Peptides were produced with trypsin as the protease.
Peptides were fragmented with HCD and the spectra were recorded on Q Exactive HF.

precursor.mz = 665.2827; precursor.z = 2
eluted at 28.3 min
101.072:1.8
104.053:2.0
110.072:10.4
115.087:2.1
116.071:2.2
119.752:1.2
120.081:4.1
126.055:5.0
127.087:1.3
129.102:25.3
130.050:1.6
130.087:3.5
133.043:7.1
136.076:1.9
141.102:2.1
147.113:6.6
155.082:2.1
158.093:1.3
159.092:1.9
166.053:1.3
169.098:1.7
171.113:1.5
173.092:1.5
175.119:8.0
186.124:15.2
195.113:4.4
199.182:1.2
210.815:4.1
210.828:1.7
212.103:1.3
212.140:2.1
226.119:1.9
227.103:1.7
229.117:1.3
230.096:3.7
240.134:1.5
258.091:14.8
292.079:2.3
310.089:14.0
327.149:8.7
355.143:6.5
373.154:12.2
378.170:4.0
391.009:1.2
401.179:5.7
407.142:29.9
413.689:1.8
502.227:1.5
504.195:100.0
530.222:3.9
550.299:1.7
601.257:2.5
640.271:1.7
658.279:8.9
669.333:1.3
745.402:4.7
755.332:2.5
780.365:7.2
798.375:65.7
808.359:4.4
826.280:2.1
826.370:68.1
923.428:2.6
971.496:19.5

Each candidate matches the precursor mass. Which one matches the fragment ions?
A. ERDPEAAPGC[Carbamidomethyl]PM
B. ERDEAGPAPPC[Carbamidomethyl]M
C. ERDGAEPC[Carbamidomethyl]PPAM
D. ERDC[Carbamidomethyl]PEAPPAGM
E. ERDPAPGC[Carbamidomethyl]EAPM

ERDEAGPAPPC[Carbamidomethyl]M, candidate B. The matched b and y ions number 3 for A, 12 for B, 4 for C, 1 for D and 1 for E.

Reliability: 99%
Ions assigned: 104.053 = imm(M), 127.087 = int GP-CO, 133.043 = imm(C(cam)), 141.102 = int PA-CO, 155.082 = int GP, 169.098 = int PA, 195.113 = int PP, 226.119 = int AGP, 230.096 = int PC[Carbamidomethyl]-CO, 258.091 = int PC[Carbamidomethyl], 292.079 = y2-H2O, 310.089 = y2, 355.143 = int PPC[Carbamidomethyl], 378.170 = b7^2, 401.179 = b3, 407.142 = y3, 413.689 = b8^2, 502.227 = b10-NH3^2, 504.195 = y4, 530.222 = b4, 601.257 = b5, 640.271 = b6-H2O, 658.279 = b6, 755.332 = b7, 798.375 = a8, 808.359 = b8-H2O, 826.370 = b8, 923.428 = b9